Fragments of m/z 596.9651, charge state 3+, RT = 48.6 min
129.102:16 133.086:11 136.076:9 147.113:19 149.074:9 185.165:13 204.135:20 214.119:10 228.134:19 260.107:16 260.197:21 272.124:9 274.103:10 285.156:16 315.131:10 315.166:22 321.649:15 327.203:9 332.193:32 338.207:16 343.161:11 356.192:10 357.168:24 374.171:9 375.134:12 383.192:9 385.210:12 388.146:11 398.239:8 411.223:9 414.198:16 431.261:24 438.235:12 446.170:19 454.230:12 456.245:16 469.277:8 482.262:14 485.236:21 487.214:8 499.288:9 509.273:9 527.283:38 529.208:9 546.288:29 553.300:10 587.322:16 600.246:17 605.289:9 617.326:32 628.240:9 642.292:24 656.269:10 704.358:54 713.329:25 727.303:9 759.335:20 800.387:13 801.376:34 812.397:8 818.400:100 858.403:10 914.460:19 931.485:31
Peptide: MQDAIT(fo)AVINSADVQGK
Assignment confidence: likely
Next best: none
Measured neutral mass: 1787.873 Da
Annotated peaks: 818.400 = y8; 704.358 = y7; 801.376 = y8-NH3; 332.193 = y3; 617.326 = y6; 931.485 = y9; 546.288 = y5; 431.261 = y4; 315.166 = y3-NH3; 204.135 = y2; 759.335 = b7; 147.113 = y1; 914.460 = y9-NH3; 446.170 = b4; 228.134 = int(IN); 414.198 = int(ADVQ); 285.156 = int(VQG); 260.107 = b2; 129.102 = y1-H2O; 800.387 = y8-H2O; 375.134 = b3; 385.210 = int(AIT(fo)A); 343.161 = int(DVQ); 388.146 = int(NSAD); 315.131 = int(QDA); 274.103 = int(SAD); 858.403 = b8; 327.203 = int(VIN); 398.239 = int(AVIN)

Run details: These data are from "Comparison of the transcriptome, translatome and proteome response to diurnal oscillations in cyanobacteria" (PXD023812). Species sampled: Synechocystis sp. PCC 6803 substr. GT-I. Proteolysis: trypsin. Mass spectrometer: Q Exactive HF. Fragmentation method: HCD.